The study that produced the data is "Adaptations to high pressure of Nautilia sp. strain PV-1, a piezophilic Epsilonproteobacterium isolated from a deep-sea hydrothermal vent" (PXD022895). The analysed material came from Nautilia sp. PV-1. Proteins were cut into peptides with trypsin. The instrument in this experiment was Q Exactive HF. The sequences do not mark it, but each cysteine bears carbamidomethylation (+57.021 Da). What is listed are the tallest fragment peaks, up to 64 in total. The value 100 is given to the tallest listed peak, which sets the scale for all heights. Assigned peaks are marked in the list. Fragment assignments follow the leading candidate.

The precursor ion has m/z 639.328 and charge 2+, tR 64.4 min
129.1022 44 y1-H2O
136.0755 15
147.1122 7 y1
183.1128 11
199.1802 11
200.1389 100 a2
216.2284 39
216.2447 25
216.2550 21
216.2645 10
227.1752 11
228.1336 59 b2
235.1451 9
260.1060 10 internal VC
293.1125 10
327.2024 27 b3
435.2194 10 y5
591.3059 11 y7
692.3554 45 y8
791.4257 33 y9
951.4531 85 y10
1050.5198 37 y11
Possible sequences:
1. NLVCVTGVSGSGK	0.99
Matched intensity: 74%; Bonds covered: 7 of 12; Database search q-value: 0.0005; Source protein: UvrABC system protein A (uvrA, B9L7W1); Order not fixed by the main ion series: N1-L2, G7-V8, S9-G12